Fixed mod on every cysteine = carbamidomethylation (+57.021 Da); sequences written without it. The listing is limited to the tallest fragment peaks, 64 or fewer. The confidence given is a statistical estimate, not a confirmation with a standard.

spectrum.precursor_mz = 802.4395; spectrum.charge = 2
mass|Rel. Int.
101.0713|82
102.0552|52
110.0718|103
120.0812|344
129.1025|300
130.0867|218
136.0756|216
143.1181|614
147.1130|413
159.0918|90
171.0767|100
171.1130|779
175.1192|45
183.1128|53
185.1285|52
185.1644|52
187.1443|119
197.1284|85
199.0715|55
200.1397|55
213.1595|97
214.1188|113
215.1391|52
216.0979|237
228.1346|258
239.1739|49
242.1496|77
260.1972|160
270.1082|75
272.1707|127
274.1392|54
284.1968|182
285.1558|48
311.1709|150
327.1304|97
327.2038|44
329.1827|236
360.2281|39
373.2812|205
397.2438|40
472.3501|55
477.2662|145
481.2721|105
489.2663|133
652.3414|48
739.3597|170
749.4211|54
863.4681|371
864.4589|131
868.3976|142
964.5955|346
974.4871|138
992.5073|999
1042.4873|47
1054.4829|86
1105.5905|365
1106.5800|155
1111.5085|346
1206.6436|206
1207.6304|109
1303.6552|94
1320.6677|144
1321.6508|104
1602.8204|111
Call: AVLNTLENNM[Dioxidation]VLLK (0.90)
Mods: dioxidation on M10; Bonds covered: 11 of 13; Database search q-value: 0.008; Protein match: Acetyl-CoA carboxylase, putative (Tb08.10K10.720, Q57YR7)
Matched peaks: y1 = 147.1130 | y2 = 260.1972 | y3 = 373.2812 | y4 = 472.3501 | y6 = 749.4211 | y7 = 863.4681 | y8 = 992.5073 | y9 = 1105.5905 | y10 = 1206.6436 | b2 = 171.1130 | b3 = 284.1968 | y1-H2O = 129.1025 | y1-NH3 = 130.0867 | y11-NH3 = 1303.6552 | b5-H2O = 481.2721 | a2 = 143.1181 | VL-CO internal = 185.1644 | TL-CO internal = 187.1443 | TL-H2O internal = 197.1284 | LN-CO internal = 200.1397 | VL internal = 213.1595 | TL internal = 215.1391 | NT internal = 216.0979 | LN internal = 228.1346 | LNT-H2O internal = 311.1709 | VLN internal = 327.2038 | LNT internal = 329.1827 | Imm-E = 102.0552

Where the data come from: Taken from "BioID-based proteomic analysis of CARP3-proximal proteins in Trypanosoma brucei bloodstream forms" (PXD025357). This sample is of Trypanosoma brucei origin. Sample details: material: cells; time: bloodstream form. Cleaved with trypsin. The mass spectrometer used for acquisition was Q Exactive. The software merged each recognised isotope cluster into one peak at charge 1.